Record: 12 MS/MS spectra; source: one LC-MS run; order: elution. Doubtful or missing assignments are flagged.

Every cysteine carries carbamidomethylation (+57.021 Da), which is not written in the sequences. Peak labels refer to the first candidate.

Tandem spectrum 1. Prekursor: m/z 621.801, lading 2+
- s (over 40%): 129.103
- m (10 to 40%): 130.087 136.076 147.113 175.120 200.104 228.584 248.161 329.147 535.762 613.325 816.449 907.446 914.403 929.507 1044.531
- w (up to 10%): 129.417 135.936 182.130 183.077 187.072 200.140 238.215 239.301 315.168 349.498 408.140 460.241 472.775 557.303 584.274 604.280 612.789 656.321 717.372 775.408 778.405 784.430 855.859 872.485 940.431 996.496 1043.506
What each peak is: none
Peptide: not identified

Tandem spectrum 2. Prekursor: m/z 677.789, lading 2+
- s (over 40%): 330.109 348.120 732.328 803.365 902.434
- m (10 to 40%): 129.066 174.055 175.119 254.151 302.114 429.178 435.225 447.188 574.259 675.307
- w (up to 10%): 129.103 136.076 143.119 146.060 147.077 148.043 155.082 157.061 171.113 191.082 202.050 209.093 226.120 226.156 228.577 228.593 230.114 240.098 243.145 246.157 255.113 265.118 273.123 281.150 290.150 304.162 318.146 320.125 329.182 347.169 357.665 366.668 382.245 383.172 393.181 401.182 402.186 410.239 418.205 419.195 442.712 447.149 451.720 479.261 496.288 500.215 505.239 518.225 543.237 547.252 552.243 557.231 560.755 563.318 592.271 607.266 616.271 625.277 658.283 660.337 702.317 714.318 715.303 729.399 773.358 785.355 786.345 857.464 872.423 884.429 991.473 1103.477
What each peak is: none
Peptide: none found

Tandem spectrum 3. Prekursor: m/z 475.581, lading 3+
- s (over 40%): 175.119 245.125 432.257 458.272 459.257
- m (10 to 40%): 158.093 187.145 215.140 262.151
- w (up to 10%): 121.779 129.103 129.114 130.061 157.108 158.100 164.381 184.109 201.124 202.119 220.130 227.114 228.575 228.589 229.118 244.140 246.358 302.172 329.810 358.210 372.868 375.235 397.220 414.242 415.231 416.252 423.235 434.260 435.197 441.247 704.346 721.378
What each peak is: none
Peptide: none found

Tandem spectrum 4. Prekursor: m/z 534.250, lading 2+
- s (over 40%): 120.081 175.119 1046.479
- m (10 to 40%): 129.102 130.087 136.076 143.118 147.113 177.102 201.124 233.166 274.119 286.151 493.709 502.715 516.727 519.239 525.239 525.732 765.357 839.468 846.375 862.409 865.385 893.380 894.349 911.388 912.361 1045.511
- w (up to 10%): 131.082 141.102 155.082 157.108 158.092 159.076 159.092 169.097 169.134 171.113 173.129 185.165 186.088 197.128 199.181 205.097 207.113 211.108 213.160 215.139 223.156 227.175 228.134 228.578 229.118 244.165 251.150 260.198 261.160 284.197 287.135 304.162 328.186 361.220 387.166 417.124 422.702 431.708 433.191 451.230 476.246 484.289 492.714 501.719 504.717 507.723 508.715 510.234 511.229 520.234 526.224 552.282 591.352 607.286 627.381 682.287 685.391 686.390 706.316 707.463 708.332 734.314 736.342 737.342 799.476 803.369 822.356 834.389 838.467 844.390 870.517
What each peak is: none
Peptide: unidentified

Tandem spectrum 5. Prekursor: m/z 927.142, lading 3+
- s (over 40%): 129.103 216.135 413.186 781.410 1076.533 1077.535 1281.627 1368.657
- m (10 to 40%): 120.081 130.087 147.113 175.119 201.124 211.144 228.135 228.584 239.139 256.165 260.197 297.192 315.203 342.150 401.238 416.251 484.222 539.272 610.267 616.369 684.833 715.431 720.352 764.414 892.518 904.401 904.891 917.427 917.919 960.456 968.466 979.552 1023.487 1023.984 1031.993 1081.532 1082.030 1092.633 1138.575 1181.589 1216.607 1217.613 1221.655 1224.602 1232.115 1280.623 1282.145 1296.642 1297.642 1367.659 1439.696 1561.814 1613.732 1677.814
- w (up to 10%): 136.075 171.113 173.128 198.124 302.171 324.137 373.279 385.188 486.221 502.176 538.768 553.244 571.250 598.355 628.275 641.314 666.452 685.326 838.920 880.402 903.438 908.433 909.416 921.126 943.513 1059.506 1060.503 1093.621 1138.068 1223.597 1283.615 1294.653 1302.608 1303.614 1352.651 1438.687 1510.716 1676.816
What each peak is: none
Peptide: no confident match

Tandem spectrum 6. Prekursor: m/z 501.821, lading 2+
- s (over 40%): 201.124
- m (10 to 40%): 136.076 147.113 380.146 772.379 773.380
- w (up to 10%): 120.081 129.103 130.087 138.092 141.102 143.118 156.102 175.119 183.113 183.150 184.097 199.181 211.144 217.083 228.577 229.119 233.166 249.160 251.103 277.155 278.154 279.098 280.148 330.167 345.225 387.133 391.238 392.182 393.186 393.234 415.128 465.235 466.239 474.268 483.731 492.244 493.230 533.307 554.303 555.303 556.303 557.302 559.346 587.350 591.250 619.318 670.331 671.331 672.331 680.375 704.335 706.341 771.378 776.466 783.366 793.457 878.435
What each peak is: none
Peptide: unidentified

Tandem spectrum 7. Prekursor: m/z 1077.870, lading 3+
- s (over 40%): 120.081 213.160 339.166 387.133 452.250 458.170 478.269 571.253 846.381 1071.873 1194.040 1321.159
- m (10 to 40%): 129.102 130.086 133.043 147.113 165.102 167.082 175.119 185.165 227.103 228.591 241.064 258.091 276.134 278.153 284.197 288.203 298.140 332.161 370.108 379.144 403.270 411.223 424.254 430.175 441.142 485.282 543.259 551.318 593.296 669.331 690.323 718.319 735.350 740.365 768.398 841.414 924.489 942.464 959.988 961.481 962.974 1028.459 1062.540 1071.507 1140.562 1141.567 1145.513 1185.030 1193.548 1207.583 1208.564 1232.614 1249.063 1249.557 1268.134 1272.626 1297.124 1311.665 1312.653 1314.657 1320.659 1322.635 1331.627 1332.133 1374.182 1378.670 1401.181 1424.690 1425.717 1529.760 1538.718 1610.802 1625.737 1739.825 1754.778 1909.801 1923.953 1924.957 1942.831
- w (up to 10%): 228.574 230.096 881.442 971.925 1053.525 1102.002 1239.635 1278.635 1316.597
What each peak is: none
Peptide: no confident match
Part of the spectrum fits: LVAFCPFASSQVALENANAVSEGVVHEDLR [z=3] - 175.119 y1, 213.160 b2, 284.197 b3, 288.203 y2, 669.331 y5, 768.398 y6, 924.489 y8, 1053.525 y9, 1140.562 y10, 1239.635 y11

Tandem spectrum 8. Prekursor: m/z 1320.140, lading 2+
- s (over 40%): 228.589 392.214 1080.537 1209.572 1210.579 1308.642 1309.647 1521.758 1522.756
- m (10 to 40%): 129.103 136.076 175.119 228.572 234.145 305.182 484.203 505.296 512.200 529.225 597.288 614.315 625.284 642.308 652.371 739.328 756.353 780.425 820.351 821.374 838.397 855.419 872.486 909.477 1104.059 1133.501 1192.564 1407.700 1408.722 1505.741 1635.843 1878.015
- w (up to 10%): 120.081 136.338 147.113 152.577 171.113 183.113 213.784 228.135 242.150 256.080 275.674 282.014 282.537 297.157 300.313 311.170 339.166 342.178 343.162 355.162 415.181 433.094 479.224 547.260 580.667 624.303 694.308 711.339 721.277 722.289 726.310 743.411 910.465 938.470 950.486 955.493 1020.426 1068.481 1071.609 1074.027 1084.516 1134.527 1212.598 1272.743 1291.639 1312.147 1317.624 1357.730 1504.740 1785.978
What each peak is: none
Peptide: unassigned

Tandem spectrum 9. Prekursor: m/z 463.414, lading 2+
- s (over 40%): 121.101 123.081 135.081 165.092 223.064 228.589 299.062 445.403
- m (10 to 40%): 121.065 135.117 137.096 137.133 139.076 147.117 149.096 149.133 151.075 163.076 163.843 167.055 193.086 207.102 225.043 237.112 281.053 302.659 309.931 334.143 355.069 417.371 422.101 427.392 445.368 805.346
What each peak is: none
Peptide: no reliable match

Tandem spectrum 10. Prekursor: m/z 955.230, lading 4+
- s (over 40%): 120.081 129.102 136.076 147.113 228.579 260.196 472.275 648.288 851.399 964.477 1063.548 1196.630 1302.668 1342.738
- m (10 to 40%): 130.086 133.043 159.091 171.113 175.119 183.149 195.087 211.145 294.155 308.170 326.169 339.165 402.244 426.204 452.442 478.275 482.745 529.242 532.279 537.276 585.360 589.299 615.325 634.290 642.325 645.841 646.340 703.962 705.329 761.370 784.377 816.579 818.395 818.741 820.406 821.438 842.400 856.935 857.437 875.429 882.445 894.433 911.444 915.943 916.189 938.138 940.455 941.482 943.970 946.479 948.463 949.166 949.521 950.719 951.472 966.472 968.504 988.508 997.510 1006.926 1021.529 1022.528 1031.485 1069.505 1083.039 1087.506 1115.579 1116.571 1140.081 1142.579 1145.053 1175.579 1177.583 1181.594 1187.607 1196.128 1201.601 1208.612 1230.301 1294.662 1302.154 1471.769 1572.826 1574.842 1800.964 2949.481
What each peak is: none
Peptide: unassigned

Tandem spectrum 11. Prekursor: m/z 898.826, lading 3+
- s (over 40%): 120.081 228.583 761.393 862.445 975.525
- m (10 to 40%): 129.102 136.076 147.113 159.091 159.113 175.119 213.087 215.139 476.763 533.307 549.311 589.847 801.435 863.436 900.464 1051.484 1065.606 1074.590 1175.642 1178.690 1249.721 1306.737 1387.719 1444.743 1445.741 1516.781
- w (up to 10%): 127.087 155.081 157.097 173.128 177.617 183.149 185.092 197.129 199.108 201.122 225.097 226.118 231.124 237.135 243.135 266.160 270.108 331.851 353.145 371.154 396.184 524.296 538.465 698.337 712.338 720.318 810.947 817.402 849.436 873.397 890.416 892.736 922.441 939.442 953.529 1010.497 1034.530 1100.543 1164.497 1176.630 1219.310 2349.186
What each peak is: none
Peptide: no confident match
Part of the spectrum fits: KHPLDTLFLLAGPDTVLTPDFLNR [z=3] - 175.119 y1, 266.160 b2, 549.311 y4, 761.393 y6, 862.445 y7, 975.525 y8, 1065.606 b9, 1074.590 y9, 1175.642 y10, 1178.690 b10, 1387.719 y12, 1444.743 y13

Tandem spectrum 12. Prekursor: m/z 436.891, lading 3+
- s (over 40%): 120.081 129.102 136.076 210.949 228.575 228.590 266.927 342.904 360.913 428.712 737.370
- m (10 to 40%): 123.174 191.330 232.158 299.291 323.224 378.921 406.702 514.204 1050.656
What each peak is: none
Peptide: no reliable match

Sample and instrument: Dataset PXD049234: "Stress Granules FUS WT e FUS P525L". Biological source: Homo sapiens. The study characterises the protein content of stress granules in a neural human cell model carrying wild-type FUS or the ALS-linked FUS P525L mutant. Stress granules induced by arsenite were immunoprecipitated through GFP-tagged G3BP1, with beads-only controls, in triplicate. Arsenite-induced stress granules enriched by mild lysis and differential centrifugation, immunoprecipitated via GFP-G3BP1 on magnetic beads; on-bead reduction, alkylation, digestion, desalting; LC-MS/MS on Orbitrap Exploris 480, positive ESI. Recorded for this sample: material: stress granule immunoprecipitate; genotype: FUS wild type; treatment: anti-GFP pull-down (GFP-G3BP1); stress: sodium arsenite 0.5 mM. Digested with trypsin. For these measurements the instrument was Orbitrap Exploris 480 and fragmentation was done by HCD.